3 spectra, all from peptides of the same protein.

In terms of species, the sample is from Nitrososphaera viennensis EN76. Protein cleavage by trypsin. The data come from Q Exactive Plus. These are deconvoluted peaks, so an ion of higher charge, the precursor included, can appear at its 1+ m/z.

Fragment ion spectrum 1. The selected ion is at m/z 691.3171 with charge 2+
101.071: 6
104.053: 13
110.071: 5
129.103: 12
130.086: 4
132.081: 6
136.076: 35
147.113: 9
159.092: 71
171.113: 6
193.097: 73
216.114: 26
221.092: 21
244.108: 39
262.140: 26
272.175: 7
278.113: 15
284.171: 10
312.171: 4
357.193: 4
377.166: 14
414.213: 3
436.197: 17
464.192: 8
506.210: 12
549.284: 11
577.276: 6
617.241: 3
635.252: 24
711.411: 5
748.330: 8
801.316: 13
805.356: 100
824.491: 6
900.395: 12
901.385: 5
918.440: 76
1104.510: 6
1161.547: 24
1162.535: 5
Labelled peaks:
  129.103 y1-H2O
  130.086 y1-NH3
  136.076 immonium Y
  147.113 y1
  159.092 immonium W
  171.113 LG internal
  193.097 a2
  216.114 GW-CO internal
  221.092 b2
  244.108 GW internal
  262.140 y2
  278.113 b3
  357.193 GWL internal
  377.166 y3
  414.213 GWLG internal
  436.197 a4
  464.192 b4
  506.210 y4
  549.284 a5
  577.276 b5
  617.241 y5-H2O
  635.252 y5
  748.330 y6
  805.356 y7
  918.440 y8
  1104.510 y9
  1161.547 y10
Leading candidate: GYGWLGIEEDDK
ID confidence: secure

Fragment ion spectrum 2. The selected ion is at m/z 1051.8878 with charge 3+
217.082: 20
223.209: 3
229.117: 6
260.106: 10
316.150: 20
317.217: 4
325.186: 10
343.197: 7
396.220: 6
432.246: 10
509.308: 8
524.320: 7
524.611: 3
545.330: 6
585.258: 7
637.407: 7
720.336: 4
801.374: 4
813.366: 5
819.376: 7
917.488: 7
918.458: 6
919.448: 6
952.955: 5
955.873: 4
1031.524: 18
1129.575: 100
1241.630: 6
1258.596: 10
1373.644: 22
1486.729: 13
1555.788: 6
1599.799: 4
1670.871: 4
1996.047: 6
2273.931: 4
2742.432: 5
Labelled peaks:
  217.082 b2
  229.117 EV internal
  260.106 MQ internal
  316.150 b3
  317.217 y3
  325.186 PNI internal
  432.246 y4
  509.308 PNIAI internal
  545.330 y5
  801.374 b7-H2O
  819.376 b7
  917.488 y9
  1031.524 b9
  1129.575 y11
  1373.644 y13
  1486.729 y14
  1599.799 y15
  1670.871 y16
Leading candidate: SEVMQMLVLKPNIAILDEPDSGLDIDAVK
ID confidence: secure

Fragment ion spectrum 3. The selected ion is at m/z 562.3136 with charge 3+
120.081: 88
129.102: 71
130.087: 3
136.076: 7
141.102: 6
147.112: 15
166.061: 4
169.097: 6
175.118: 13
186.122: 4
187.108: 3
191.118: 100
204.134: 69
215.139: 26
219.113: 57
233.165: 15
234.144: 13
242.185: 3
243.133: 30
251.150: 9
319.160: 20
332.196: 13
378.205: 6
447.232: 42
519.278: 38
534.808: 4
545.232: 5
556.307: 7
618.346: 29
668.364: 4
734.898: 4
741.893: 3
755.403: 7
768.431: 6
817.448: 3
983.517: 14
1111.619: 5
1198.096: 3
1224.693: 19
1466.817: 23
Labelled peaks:
  120.081 immonium F
  129.102 y1-H2O
  130.087 y1-NH3
  147.112 y1
  186.122 y2-H2O
  187.108 y2-NH3
  191.118 a2
  204.134 y2
  215.139 LE-CO internal
  219.113 b2
  242.185 IK internal
  243.133 LE internal
  251.150 LH internal
  319.160 y3
  332.196 b3
  378.205 y7 2+
  519.278 y5
  556.307 y10 2+
  618.346 y6
  668.364 y12-H2O 2+
  755.403 y7
  817.448 b7
  983.517 y9
  1111.619 y10
  1224.693 y11
  1466.817 y13
Leading candidate: AFLEIKDLHVSIDGK
ID confidence: secure

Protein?
Putative FeS assembly ATPase SufC (sufC, A0A060HL39).

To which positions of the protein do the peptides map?
AFLEIKDLHVSIDGK (2-16), SEVMQMLVLKPNIAILDEPDSGLDIDAVK (161-189), GYGWLGIEEDDK (248-259).

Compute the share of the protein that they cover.
The sequence coverage is 56 of 259 residues, equal to 22%.